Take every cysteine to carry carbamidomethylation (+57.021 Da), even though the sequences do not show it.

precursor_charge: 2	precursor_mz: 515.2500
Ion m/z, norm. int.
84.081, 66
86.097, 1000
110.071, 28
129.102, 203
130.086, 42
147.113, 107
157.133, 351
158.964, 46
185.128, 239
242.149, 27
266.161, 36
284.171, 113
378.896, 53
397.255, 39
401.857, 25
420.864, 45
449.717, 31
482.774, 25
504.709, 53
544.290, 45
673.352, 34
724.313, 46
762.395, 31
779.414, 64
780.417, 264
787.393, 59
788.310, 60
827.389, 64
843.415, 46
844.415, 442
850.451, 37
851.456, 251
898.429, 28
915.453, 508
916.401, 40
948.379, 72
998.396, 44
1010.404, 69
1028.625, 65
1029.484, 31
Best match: IKESDM(ox)YK (confidence 0.90)
Modifications: oxidation on M6
Chemical formula: C44H72N10O16S
Calculated mass: 1028.4848 Da
Bond coverage: 3 of 7
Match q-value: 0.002
Source protein: Archaeal thermosome (ths4, A0A060HLU1)
Species: Nitrososphaera viennensis
Order taken from the database: E3-Y7
Fragment ions: 84.081 immonium K-NH3 | 86.097 immonium L/I | 129.102 y1-H2O | 130.086 y1-NH3 | 147.113 y1 | 724.313 y6-CH4SO | 788.310 y6 | 916.401 y7

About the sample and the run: This sample is of Nitrososphaera viennensis EN76 origin. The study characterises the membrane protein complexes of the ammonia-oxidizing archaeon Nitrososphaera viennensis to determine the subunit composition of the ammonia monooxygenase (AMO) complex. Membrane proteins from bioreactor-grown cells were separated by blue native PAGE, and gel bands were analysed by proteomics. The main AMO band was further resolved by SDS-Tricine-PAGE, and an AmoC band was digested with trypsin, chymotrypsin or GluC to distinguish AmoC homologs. Conditions of this sample: strain: EN76; material: membrane fraction; medium: freshwater medium with ammonium chloride and pyruvate; setting: continuous bioreactor culture; extract: n-dodecyl-beta-D-maltoside solubilised membrane proteins, gel bands. Protease: trypsin. Mass spectrometer used: Q Exactive HF. Fragment peaks have been charge-reduced to 1+ wherever their charge could be determined.